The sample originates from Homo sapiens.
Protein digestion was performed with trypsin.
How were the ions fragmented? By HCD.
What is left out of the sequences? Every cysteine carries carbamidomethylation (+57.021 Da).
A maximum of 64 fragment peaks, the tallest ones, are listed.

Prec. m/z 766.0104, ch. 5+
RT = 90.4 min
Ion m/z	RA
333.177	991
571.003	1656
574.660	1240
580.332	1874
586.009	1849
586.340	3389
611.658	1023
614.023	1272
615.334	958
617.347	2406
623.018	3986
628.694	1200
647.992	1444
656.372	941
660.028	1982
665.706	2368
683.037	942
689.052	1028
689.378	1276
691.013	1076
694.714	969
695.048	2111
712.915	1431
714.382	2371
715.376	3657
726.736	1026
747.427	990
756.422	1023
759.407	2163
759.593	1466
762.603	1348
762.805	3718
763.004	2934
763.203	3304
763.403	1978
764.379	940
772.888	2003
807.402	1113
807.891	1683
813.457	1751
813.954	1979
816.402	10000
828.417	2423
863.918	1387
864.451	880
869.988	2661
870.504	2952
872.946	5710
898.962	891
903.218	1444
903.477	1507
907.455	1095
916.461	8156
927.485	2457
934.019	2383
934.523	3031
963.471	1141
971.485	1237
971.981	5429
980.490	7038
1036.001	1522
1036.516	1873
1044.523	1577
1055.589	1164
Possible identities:
- LRSEIDNVKKQISNLQQSISDAEQRGENALKDAK - 0.99
Mods: none
Elemental formula: C159H273N51O58
Monoisotopic mass: 3824.9981 Da
Error: +4.6 ppm
Intensity explained: 71%
Bond coverage: 17 of 33
Protein match: Keratin, type II cytoskeletal 1 (KRT1, P04264)
Organism: Homo sapiens
Neutral mass: 3825.016 Da
Peak labels: 333.177 = y3, 615.334 = y11^2+, 715.376 = y13^2+, 772.888 = y14^2+, 816.402 = y15^2+, 872.946 = y16^2+, 916.461 = y17^2+, 980.490 = y18^2+, 1044.523 = y19^2+, 714.382 = b6, 828.417 = b7, 927.485 = b8, 1055.589 = b9, 656.372 = b11^2+, 712.915 = b12^2+, 756.422 = b13^2+, 813.457 = b14^2+, 869.988 = b15^2+, 580.332 = b15^3+, 934.019 = b16^2+, 623.018 = b16^3+, 665.706 = b17^3+, 694.714 = b18^3+, 764.379 = y14-NH3^2+, 807.402 = y15-H2O^2+, 807.891 = y15-NH3^2+, 907.455 = y17-H2O^2+, 971.485 = y18-H2O^2+, 971.981 = y18-NH3^2+, 1036.001 = y19-NH3^2+, 747.427 = b13-H2O^2+, 762.603 = precursor-NH3^5+, 695.048 = b18^3+ M+1, 762.805 = precursor-NH3^5+ M+1, 763.004 = precursor-NH3^5+ M+2, 763.203 = precursor-NH3^5+ M+3, 813.954 = b14^2+ M+1, 934.523 = b16^2+ M+1